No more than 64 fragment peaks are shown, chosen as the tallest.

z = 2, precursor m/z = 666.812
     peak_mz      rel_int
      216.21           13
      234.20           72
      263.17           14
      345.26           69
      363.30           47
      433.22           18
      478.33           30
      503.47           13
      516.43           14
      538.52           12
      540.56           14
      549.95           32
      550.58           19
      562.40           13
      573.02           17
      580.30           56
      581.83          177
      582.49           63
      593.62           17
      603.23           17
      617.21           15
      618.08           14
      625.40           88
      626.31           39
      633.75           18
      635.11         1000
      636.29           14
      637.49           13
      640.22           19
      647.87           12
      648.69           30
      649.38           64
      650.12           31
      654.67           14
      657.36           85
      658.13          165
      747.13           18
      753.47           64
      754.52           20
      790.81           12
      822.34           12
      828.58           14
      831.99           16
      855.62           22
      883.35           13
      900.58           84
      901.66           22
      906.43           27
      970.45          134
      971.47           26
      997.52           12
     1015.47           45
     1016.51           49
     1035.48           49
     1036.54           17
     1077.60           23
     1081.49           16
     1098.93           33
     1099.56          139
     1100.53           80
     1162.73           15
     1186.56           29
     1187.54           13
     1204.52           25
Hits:
1. GLM(ox)DFKFDESK [0.99]
Modifications: oxidation on M3
Molecular formula: C59H89N13O20S
Monoisotopic mass: 1331.6068 Da
Matched intensity: 42%
Backbone bonds with an ion: 9 of 10
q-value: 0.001
Precursor neutral mass: 1331.609 Da
Order taken from the database: G1-L2
Peak identities: 581.83 (y9++); 658.13 (prec-H2O++); 1099.56 (b9); 970.45 (b8); 625.40 (y5); 900.58 (y7); 1100.53 (b9 iso1); 234.20 (y2); 345.26 (y3-H2O); 753.47 (y6); 580.30 (b5); 363.30 (y3); 1015.47 (y8); 626.31 (y5 iso1); 478.33 (y4); 1186.56 (b10); 971.47 (b8 iso1); 855.62 (b7); 901.66 (y7 iso1); 754.52 (y6 iso1); 1187.54 (b10 iso1)

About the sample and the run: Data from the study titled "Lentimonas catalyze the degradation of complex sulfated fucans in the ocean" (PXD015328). Recorded for this sample: organism: Lentimonas sp; material: cells; extract: soluble proteins, in-gel tryptic digest. Digestion was done with trypsin. Instrument: LTQ Orbitrap; fragmentation: CID. Fragment tolerance: 0.5 m/z.